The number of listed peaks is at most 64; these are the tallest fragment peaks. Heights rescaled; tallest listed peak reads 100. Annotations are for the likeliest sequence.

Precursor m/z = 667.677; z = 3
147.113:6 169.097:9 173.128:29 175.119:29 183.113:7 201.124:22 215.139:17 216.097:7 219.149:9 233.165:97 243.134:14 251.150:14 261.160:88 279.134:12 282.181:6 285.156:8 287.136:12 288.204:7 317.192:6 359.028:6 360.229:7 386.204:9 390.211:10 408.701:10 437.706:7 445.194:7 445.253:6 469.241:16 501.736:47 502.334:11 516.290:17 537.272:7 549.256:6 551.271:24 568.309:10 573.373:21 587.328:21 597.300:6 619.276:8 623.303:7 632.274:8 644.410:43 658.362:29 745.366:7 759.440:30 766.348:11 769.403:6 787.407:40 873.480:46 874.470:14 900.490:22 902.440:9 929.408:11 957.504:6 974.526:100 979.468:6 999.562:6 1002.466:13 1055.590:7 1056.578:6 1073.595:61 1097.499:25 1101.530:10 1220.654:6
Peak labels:
- y1 +R, 175.119
- y3 +AA, 317.192
- y4 +Q, 445.253
- y5 +A, 516.290
- y6 +A, 587.328
- y7 +A, 658.362
- y8 +E, 787.407
- y9 +L, 900.490
- y10 +V, 999.562
- b2 +LH, 251.150
- b5 +EDH, 632.274
- b6 +L, 745.366
- b7++ +E, 437.706
- b8 +Q, 1002.466
- b8++, 501.736
- b9 +V, 1101.530
- b9++, 551.271
- y8-H2O, 769.403
Likeliest peptide: LHEDHLEQVLEAAAQAAR (99%)
PTMs: none
Molecular formula: C85H137N27O29
Calculated monoisotopic mass: 2000.0076 Da
Explained intensity: 26%
Stretches of unproven order: L1-H2, E3-H5

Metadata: The sample comes from Mus musculus. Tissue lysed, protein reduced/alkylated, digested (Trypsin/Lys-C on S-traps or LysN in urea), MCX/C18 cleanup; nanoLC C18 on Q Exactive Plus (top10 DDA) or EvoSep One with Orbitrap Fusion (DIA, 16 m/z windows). Conditions of this sample: genotype: wild type. Proteins were proteolysed with trypsin. Fragmentation method: HCD.